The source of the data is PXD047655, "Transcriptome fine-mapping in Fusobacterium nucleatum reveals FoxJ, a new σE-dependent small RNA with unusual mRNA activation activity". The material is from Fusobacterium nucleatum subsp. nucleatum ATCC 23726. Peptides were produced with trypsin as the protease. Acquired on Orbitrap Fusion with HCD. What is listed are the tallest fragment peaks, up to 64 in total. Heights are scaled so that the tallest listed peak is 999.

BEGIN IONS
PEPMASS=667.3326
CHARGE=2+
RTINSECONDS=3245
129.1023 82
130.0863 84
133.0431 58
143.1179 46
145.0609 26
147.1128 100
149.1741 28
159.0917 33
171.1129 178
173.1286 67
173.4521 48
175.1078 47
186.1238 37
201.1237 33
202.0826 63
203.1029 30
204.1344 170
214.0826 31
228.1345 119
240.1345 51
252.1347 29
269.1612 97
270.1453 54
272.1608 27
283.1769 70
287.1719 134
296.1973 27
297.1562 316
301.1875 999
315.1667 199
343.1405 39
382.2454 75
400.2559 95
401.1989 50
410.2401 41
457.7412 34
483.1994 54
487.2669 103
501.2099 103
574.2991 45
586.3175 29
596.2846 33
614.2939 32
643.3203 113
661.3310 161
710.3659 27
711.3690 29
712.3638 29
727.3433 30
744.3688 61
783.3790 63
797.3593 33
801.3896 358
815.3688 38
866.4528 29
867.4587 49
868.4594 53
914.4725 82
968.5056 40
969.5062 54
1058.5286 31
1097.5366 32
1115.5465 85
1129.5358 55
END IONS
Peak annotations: 129.1023: y1-H2O | 130.0863: y1-NH3 | 143.1179: a2 | 145.0609: int GS | 147.1128: y1 | 159.0917: immonium W | 171.1129: b2 | 173.1286: int SI-CO | 186.1238: y2-H2O | 201.1237: int SI | 202.0826: int GGS | 204.1344: y2 | 228.1345: b3 | 283.1769: y3-H2O | 287.1719: a4 | 297.1562: b4-H2O | 301.1875: y3 | 315.1667: b4 | 410.2401: b5-H2O | 487.2669: y4 | 574.2991: y5 | 643.3203: y6-H2O | 661.3310: y6
Peptide call: LGGSIGM(+57.02)SSWPGK
Certainty: uncertain, 60%
Also possible: none of these (uncertain, 40%)